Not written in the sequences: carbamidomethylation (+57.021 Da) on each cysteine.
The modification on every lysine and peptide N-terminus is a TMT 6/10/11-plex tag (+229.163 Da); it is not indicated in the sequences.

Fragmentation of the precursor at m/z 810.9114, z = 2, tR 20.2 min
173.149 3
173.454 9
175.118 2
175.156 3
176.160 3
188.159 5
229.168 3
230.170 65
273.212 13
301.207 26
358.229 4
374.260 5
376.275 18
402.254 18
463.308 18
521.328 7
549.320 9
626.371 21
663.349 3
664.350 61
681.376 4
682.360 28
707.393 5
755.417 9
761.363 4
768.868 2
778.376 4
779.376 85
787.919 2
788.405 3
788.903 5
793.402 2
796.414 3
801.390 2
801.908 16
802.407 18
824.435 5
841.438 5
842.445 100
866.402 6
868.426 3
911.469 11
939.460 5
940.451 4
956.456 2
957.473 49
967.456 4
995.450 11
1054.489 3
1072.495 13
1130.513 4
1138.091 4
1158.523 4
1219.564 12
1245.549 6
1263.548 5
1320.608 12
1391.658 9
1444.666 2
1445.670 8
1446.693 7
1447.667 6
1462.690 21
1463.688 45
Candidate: ATFDN(+0.98)SEYSK (very strong, 99%)
Precursor mass error: -0.1 ppm
Bonds covered: 9 of 9
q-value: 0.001
Measured neutral mass: 1619.808 Da
Fragment ions:
230.17 tag ion
273.21 a1
301.21 b1
374.26 a2
376.28 y1
402.25 b2
463.31 y2
521.33 a3
549.32 b3
626.37 y3
664.35 b4
755.42 y4
761.36 b5-H2O
779.38 b5
801.91 prec-H2O++
802.41 prec-H2O++ iso1
824.44 y5-H2O
842.45 y5
866.40 b6
939.46 y6-H2O
940.45 y6-NH3
957.47 y6
967.46 a7
995.45 b7
1054.49 y7-H2O
1072.50 y7
1130.51 a8
1158.52 b8
1219.56 y8
1245.55 b9
1320.61 y9

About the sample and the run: Sample source (organism): Arabidopsis thaliana. Protease: trypsin. Acquisition details: instrument Q Exactive, fragmentation HCD.